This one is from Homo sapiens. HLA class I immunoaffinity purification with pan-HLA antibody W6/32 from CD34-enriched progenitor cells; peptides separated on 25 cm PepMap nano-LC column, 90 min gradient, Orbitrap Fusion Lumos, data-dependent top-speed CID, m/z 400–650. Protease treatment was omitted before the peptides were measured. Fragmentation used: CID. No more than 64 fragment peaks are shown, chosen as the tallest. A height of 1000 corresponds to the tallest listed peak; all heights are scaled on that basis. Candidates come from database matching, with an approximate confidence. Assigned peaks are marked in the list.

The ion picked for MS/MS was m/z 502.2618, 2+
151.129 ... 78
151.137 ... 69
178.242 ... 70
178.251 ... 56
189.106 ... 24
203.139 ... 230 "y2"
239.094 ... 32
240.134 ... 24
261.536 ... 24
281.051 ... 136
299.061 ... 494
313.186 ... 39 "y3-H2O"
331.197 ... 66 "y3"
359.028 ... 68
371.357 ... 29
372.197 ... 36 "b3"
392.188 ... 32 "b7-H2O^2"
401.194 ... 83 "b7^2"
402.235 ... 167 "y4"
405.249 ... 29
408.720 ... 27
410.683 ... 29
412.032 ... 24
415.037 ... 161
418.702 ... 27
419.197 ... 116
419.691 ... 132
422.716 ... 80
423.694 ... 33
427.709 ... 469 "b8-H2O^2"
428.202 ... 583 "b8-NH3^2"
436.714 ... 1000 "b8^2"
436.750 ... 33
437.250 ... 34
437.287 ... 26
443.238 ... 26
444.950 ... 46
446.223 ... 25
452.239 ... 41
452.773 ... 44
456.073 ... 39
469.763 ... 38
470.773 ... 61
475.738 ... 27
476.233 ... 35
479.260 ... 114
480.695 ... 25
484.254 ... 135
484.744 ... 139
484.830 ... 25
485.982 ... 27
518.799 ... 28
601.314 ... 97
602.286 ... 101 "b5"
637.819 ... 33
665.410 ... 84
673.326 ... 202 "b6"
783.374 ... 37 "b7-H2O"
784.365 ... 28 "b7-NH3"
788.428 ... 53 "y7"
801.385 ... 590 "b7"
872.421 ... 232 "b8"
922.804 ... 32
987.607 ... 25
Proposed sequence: NTRETAQAI
Estimated confidence: near certain
Theoretical neutral mass: 1002.5094 Da
Precursor error: -0.4 ppm
Matched intensity: 57%
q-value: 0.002
Source protein: Large ribosomal subunit protein uL22 (RPL17, P18621)
Protein's organism: Homo sapiens
Measured neutral mass: 1002.509 Da
Order not shown by the fragments: N1-T2, E4-T5